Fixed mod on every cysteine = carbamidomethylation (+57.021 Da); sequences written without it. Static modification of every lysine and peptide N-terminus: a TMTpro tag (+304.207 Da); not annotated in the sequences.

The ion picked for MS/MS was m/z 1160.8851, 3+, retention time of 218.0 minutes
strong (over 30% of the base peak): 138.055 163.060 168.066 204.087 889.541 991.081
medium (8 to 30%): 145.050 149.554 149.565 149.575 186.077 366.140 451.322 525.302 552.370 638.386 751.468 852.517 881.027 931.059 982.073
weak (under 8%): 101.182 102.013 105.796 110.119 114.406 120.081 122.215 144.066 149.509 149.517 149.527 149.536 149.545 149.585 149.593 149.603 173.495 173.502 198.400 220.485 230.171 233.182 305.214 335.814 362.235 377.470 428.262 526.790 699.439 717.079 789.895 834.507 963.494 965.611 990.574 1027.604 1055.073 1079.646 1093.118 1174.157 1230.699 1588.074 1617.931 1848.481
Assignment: GYLLTLN[+1702.5813]FTK (confidence 90%)
Modifications: an N-glycan of composition HexNAc2Hex8 on N7
Chemical formula: C136[13C]14H244N16[15N]4O71
Intensity explained: 64%
Source protein: Lysosome-associated membrane glycoprotein 1 (Lamp1, P11438)
Protein positions: 91-100
Precursor neutral mass: 3479.633 Da
Labelled peaks: 451.322 y(1); 552.370 y(2); 699.439 y(3); 362.235 b(1); 525.302 b(2); 638.386 b(3); 751.468 b(4); 852.517 b(5); 965.611 b(6); 1079.646 b(7); 834.507 b(5)-H2O; 138.055 oxonium HexNAc fragment; 144.066 oxonium HexNAc fragment; 168.066 oxonium HexNAc-2H2O; 186.077 oxonium HexNAc-H2O; 204.087 oxonium HexNAc; 366.140 oxonium HexHexNAc; 889.541 Y0^2; 991.081 Y1^2; 120.081 imm F; 305.214 tag ion

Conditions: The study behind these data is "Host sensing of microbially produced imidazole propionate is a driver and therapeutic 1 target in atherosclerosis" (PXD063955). Organism of origin: Mus musculus. Digestion: trypsin. Instrument used: Orbitrap Fusion. Fragmentation used: HCD.